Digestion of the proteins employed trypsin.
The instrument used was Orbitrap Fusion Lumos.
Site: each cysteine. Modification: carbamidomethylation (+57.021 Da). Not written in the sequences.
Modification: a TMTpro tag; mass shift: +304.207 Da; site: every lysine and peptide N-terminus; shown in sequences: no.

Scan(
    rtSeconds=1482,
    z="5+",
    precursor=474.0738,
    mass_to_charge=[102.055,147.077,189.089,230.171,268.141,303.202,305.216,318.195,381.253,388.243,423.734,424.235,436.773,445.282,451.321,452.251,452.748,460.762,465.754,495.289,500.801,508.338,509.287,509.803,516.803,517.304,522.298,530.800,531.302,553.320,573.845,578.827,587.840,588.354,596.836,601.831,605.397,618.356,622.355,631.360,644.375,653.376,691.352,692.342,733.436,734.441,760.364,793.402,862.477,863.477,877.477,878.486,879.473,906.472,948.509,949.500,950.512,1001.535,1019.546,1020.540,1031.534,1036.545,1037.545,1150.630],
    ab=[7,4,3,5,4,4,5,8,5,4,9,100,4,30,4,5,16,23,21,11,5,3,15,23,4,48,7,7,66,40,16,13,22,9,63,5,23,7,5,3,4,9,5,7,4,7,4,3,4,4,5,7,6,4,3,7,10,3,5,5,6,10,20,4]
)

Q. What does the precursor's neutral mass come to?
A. Using (m/z − 1.00728) × 5, the mass is 2365.333 Da.

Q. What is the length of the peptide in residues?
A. Number of residues: 16.

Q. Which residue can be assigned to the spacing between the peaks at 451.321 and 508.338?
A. They sit 57.017 apart, and that matches glycine (G) (residue mass 57.021).

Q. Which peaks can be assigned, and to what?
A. 451.321 [y1]; 508.338 [y2]; 605.397 [y3]; 303.202 [y3++]; 381.253 [y4++]; 445.282 [y5++]; 509.803 [y6++]; 553.320 [y7++]; 596.836 [y8++]; 653.376 [y9++]; 318.195 [b3++]; 424.235 [b5++]; 948.509 [b6]; 531.302 [b7++]; 587.840 [b8++]; 631.360 [b9++]; 436.773 [y5-NH3++]; 500.801 [y6-H2O++]; 644.375 [y9-H2O++]; 618.356 [b3-NH3]; 465.754 [b6-H2O++]; 522.298 [b7-H2O++]; 622.355 [b9-H2O++]; 102.055 [imm E]; 305.216 [cleaved tag]

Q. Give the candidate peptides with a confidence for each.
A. SSRPDTLLSSEQRPGK
Estimated confidence: 99%

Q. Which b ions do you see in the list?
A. b3, b5, b6, b7, b8 and b9.

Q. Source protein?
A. Microtubule-associated protein 1A (Map1a, Q9QYR6), residues 2378 to 2393.

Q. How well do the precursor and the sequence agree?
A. Calculated m/z 474.0715 implies an error of +4.9 ppm.